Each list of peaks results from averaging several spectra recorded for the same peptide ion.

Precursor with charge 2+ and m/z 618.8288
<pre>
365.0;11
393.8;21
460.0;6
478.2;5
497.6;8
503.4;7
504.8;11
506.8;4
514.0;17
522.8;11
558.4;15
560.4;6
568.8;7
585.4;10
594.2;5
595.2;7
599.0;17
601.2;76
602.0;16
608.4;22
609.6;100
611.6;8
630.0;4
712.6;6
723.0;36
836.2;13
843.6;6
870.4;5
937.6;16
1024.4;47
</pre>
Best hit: VLSTIDTLC[Carbamidomethyl]SK
Match confidence: 99%
Formula: C52H93N13O19S | Intensity explained: 52% | Bond coverage: 6 of 10 | Residues the ladder does not order: V1-L2, T7-L8, C9-K11
Peak assignments:
<pre>
365.0;11 = ?
393.8;21 = y3
460.0;6 = ?
478.2;5 = ?
497.6;8 = ?
503.4;7 = ?
504.8;11 = ?
506.8;4 = ?
514.0;17 = b5
522.8;11 = ?
558.4;15 = ?
560.4;6 = ?
568.8;7 = ?
585.4;10 = ?
594.2;5 = ?
595.2;7 = ?
599.0;17 = ?
601.2;76 = ?
602.0;16 = ?
608.4;22 = y5
609.6;100 = parent-H2O++
611.6;8 = ?
630.0;4 = ?
712.6;6 = ?
723.0;36 = y6
836.2;13 = y7
843.6;6 = ?
870.4;5 = ?
937.6;16 = y8
1024.4;47 = y9
</pre>

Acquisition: Biological source: Danio rerio. Peptides were fragmented with CID. Fragment tolerance: 0.5 m/z.